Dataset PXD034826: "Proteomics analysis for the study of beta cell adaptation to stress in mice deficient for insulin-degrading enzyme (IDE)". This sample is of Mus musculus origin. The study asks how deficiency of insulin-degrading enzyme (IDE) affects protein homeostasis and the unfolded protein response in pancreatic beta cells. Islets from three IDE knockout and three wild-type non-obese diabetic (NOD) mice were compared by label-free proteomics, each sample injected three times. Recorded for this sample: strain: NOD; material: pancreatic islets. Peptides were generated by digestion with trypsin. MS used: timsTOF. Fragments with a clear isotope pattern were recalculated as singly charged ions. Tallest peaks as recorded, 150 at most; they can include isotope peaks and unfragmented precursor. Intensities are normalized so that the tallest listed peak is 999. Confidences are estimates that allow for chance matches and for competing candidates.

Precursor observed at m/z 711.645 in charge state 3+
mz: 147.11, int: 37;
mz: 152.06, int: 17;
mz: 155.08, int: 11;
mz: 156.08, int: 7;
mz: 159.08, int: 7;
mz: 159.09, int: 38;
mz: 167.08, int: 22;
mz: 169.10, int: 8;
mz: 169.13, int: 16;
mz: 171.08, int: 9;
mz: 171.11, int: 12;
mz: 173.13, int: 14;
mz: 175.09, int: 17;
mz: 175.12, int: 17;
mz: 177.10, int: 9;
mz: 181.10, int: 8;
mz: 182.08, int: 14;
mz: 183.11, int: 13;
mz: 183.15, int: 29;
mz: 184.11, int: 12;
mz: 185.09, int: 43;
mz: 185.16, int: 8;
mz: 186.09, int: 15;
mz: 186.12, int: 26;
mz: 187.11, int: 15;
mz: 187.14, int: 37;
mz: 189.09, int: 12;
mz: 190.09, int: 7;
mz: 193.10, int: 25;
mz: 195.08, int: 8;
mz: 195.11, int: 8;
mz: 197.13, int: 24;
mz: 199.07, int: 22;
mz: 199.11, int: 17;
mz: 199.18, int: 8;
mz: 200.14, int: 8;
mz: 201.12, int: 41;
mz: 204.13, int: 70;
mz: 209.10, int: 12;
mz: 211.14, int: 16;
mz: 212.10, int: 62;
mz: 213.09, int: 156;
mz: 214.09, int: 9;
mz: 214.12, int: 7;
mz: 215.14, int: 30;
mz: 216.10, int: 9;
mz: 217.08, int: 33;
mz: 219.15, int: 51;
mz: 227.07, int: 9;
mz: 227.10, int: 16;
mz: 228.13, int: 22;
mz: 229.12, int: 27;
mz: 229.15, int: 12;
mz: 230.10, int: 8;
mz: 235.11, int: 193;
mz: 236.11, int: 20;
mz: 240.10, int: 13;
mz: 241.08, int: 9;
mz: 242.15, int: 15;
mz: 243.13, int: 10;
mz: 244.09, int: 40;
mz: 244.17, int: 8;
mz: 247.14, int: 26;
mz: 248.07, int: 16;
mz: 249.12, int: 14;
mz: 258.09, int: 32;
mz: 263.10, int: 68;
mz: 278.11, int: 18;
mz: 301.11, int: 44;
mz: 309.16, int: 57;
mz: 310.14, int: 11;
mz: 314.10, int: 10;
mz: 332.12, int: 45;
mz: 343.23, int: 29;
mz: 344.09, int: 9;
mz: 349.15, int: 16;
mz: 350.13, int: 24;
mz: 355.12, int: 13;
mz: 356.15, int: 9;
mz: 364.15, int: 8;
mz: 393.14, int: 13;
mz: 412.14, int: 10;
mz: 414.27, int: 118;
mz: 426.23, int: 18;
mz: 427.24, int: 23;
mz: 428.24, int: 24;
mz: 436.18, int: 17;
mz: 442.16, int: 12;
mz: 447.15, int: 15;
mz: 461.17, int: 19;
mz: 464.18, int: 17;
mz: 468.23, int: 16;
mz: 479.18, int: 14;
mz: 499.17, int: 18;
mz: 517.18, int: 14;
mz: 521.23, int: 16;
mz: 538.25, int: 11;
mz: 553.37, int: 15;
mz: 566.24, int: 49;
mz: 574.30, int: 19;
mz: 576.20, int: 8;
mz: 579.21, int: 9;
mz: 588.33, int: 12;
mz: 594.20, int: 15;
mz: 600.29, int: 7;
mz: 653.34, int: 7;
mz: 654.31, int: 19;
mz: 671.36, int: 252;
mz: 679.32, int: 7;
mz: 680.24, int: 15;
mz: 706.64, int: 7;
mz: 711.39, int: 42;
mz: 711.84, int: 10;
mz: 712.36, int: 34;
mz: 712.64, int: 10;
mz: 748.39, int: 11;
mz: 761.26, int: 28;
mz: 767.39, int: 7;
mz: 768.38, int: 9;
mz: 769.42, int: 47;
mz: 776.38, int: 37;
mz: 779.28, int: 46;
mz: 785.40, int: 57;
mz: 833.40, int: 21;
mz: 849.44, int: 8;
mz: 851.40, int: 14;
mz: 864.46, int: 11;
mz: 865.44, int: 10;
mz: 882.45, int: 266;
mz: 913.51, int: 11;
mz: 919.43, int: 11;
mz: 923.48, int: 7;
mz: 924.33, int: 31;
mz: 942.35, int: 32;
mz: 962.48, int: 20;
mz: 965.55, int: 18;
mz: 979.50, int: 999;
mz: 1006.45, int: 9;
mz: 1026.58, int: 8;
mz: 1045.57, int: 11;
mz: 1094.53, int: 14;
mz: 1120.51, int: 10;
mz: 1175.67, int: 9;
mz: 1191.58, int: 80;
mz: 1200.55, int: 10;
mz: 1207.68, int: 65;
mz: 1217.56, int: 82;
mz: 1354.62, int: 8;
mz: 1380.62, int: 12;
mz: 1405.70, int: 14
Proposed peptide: DFSEDQGYPDPPNPC(+57.02)PLGK
Posterior probability: 99%
Intensity explained: 65%
Bonds covered: 15 of 18
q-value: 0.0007
Fragment annotation: 979.50: y9, 882.45: y8, 671.36: y6, 235.11: a2, 213.09: internal-PD, 414.27: y4, 1191.58: y11, 204.13: y2, 263.10: b2, 212.10: internal-PN, 785.40: y7, 309.16: internal-PPN, 566.24: internal-PPNPC(+57.02), 779.28: b7, 301.11: internal-DQG, 185.09: internal-PD-CO, 244.09: internal-DQ, 147.11: y1, 217.08: internal-SE, 942.35: b8, 924.33: b8-H2O, 183.15: internal-PL-CO, 186.12: y2-H2O, 350.13: b3, 199.07: internal-SE-H2O, 962.48: y9-NH3, 236.11: a2 M+1, 461.17: b4-H2O, 574.30: y5, 464.18: internal-DQGY, 521.23: internal-PDPPN, 211.14: internal-PL, 349.15: internal-QGY, 468.23: internal-PC(+57.02)PL, 594.20: b5, 186.09: internal-QG, 187.11: y2-NH3, 479.18: b4, 1094.53: y10, 171.11: internal-LG, 184.11: internal-PN-CO, 189.09: internal-SE-CO, 216.10: internal-DQ-CO, 214.09: internal-PD M+1, 768.38: y7-NH3, 576.20: b5-H2O, 364.15: internal-FSE, 195.11: internal-PP, 679.32: internal-PNPC(+57.02)PL